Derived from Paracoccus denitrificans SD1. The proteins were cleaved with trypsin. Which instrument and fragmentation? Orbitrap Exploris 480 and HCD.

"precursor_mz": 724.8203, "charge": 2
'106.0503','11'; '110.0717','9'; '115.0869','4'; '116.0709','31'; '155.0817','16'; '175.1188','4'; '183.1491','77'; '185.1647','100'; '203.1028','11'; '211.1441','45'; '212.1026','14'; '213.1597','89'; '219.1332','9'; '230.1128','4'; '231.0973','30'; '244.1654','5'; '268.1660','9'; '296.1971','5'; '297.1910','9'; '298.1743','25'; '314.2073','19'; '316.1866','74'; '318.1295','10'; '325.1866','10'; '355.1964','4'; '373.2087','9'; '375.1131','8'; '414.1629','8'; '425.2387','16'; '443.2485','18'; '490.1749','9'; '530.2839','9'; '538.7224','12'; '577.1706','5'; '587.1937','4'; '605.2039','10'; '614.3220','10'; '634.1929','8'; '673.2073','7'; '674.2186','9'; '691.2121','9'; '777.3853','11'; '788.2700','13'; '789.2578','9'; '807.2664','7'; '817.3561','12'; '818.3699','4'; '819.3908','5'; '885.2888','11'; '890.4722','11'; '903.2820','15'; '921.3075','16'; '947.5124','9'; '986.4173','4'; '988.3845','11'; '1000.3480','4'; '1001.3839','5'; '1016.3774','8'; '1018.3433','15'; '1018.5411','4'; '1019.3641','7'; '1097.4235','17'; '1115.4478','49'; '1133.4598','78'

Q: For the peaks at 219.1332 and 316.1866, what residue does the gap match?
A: The spacing comes out at 97.0534. That corresponds to proline (P), residue mass 97.0528.

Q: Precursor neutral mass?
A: 1447.626 Da, found by subtracting 1.00728 from the m/z and multiplying the difference by 2.

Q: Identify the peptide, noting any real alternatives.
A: LVTESGDDSDGGPLS (prob. 99%)

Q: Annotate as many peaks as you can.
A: 185.1647: a2, 213.1597: b2, 1133.4598: b12, 183.1491: internal PL-CO, 316.1866: y3, 1115.4478: b12-H2O, 211.1441: internal PL, 231.0973: internal TE, 298.1743: y3-H2O, 314.2073: b3, 443.2485: b4, 425.2387: b4-H2O, 155.0817: internal GP, 212.1026: internal GGP, 817.3561: b8, 203.1028: internal TE-CO, 106.0503: y1, 988.3845: y11-H2O, 318.1295: internal TES, 325.1866: internal GGPL, 530.2839: b5, 268.1660: internal GPL, 219.1332: y2, 373.2087: y4, 375.1131: internal SGDD, 296.1971: b3-H2O, 355.1964: y4-H2O

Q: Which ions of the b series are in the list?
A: b2, b3, b4, b5, b8 and b12.

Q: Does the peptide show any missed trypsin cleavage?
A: Count: 0.